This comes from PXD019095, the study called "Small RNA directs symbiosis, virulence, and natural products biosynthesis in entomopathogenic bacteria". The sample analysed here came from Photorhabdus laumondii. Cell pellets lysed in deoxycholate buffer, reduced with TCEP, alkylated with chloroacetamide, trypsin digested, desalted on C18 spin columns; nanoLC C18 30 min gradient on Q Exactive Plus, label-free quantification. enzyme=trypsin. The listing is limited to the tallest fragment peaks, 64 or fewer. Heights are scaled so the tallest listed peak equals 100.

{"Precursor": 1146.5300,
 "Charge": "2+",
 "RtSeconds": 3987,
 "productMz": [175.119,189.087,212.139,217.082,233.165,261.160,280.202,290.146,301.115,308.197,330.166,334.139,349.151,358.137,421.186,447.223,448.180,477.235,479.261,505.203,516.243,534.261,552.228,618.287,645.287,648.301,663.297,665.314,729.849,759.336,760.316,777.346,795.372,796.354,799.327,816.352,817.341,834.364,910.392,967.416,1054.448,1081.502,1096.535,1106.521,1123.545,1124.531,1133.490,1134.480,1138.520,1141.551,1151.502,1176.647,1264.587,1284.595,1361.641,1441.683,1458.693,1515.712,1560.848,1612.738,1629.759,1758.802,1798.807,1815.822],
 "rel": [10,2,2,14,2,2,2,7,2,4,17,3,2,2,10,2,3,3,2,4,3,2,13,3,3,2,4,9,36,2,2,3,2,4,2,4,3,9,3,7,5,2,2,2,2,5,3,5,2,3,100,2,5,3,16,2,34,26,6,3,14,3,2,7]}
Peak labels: 175.119 [y1+ +R], 290.146 [y2+ +D], 421.186 [y3+ +M], 552.228 [y4+ +M], 665.314 [y5+ +L], 796.354 [y6+ +M], 910.392 [y7+ +N], 967.416 [y8+ +G], 1054.448 [y9+ +S], 1151.502 [y10+ +P], 1264.587 [y11+ +L], 1361.641 [y12+ +P], 1458.693 [y13+ +P], 729.849 [y13++], 1515.712 [y14+ +G], 1629.759 [y15+ +N], 1758.802 [y16+ +E], 1815.822 [y17+ +G], 217.082 [b2+ +SE], 330.166 [b3+ +L], 477.235 [b4+ +F], 534.261 [b5+ +G], 663.297 [b6+ +E], 777.346 [b7+ +N], 834.364 [b8+ +G], 1141.551 [b11+ +PPL], 1133.490 [y10-H2O+], 1134.480 [y10-NH3+], 1612.738 [y15-NH3+], 1798.807 [y17-NH3+], 516.243 [b5-H2O+], 645.287 [b6-H2O+], 759.336 [b7-H2O+], 760.316 [b7-NH3+], 816.352 [b8-H2O+], 817.341 [b8-NH3+], 1123.545 [b11-H2O+], 1124.531 [b11-NH3+], 189.087 [a2+], 233.165 [internal-LF-CO], 261.160 [internal-LF], 301.115 [internal-GEN], 308.197 [internal-PPL], 334.139 [internal-FGE], 358.137 [internal-GENG], 447.223 [internal-ELFG], 448.180 [internal-FGEN]
First choice: SELFGENGPPLPSGNMLMMDR, firm
Mods: none; Chemical formula: C97H154N26O32S3; Mass error: +3.0 ppm; Share of listed intensity explained: 91%; Cleavages seen: 19 of 20; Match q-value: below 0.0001; Protein match: 3-hydroxydecanoyl-[acyl-carrier-protein] dehydratase (fabA, Q7MB46); Residues: 19-39; Measured neutral mass: 2291.045 Da; Residues whose order the peaks leave open: S1-E2